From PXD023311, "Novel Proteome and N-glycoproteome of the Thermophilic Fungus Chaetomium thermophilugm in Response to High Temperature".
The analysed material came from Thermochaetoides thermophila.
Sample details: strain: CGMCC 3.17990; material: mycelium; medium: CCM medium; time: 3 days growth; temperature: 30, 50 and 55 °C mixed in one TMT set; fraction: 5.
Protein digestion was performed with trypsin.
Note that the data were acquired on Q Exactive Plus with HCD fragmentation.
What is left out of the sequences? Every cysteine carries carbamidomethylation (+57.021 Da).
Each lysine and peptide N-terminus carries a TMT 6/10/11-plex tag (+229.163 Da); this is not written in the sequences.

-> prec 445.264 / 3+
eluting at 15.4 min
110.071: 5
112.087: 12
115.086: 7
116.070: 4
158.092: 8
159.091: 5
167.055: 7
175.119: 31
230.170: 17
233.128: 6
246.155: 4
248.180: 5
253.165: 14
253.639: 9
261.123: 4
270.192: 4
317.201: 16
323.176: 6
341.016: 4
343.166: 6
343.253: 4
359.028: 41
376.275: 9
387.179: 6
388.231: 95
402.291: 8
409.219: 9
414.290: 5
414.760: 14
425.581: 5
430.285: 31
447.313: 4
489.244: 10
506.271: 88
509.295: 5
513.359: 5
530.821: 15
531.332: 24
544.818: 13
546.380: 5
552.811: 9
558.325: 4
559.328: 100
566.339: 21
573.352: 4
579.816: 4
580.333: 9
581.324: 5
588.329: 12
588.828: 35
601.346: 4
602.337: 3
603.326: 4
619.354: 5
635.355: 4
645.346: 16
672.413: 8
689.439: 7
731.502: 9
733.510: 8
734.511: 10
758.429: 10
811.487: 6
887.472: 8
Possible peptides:
* SLEIRPYAR - 99%
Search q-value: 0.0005; Precursor neutral mass: 1332.770 Da; Residues whose order the peaks leave open: none
Ion assignments: R-17 immonium 112.087, y1-17 158.092, y1 175.119, intact tag 230.170, internal-PY-28 233.128, y2 246.155, y4^2+ 253.639, internal-PY 261.123, internal-IR 270.192, b1 317.201, y5-17^2+ 323.176, y6^2+ 388.231, a2 402.291, y3 409.219, b5^2+ 414.760, b2 430.285, y4-17 489.244, y4 506.271, y8^2+ 509.295, a3 531.332, b7^2+ 544.818, b3 559.328, b8^2+ 580.333, y5-17 645.346, b4 672.413, y6-17 758.429, b5-17 811.487, y7-17 887.472